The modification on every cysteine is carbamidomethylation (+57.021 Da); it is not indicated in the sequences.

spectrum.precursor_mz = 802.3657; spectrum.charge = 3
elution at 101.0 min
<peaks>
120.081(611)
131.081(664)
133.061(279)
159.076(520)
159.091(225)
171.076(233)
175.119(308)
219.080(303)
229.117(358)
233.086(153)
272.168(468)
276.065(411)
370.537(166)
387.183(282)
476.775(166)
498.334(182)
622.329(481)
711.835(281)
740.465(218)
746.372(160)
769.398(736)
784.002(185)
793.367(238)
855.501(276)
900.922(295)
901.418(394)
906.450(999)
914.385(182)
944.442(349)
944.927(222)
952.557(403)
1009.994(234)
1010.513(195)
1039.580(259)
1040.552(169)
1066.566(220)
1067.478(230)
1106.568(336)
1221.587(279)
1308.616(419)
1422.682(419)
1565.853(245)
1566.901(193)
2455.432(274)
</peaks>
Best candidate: SAIDMSTNYNSDSLHFSNVFR
Estimated confidence: confident
Formula: C103H153N29O36S | Calculated mass: 2404.0754 Da | Precursor mass error: -0.0 ppm | Backbone bonds with an ion: 14 of 20 | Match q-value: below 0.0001 | Neutral mass: 2404.075 Da | Residues the ladder does not order: S1-A2, T7-N8, S13-L14, S17-F20
Annotation:
* 120.08 = Imm-F
* 131.08 = a2+
* 159.08 = b2+
* 175.12 = y1+
* 219.08 = int. MS
* 229.12 = int. ID
* 387.18 = b4+
* 622.33 = y5+
* 711.84 = y12++
* 769.40 = y6+
* 793.37 = y13++
* 900.92 = y15++
* 901.42 = y15++ iso1
* 906.45 = y7+
* 944.44 = y16++
* 1067.48 = y18++
* 1106.57 = y9+
* 1221.59 = y10+
* 1308.62 = y11+
* 1422.68 = y12+

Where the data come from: The specimen is from Homo sapiens. The sample: material: L-PRF conditioned medium; extract: conditioned medium, 3 kDa ultrafiltration. Proteolysis: trypsin. Instrument used: LTQ Orbitrap Elite. Fragmentation used: HCD.